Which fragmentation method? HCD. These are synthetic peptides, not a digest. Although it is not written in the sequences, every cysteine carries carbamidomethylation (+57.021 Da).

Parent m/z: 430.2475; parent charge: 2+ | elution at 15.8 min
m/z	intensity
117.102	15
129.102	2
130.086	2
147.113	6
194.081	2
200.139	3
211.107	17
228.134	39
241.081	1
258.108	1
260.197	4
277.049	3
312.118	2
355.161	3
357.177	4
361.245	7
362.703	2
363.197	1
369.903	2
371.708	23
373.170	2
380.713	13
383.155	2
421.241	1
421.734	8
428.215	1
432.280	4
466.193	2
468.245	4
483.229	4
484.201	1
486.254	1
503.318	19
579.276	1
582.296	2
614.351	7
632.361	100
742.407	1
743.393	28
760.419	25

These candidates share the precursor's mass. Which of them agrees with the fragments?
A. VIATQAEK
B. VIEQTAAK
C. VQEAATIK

C; VQEAATIK. Matches among the b and y ions: 3 for A, 3 for B and 11 for C.

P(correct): 99%
Peak assignments: 147.113 y1, 260.197 y2, 361.245 y3, 432.280 y4, 503.318 y5, 632.361 y6, 760.419 y7, 380.713 y7++, 228.134 b2, 357.177 b3, 428.215 b4, 129.102 y1-H2O, 130.086 y1-NH3, 614.351 y6-H2O, 742.407 y7-H2O, 743.393 y7-NH3, 371.708 y7-H2O++, 211.107 b2-NH3, 200.139 a2, 421.241 precursor-H2O++, 421.734 precursor-NH3++, 258.108 int. QE, 373.170 int. EAAT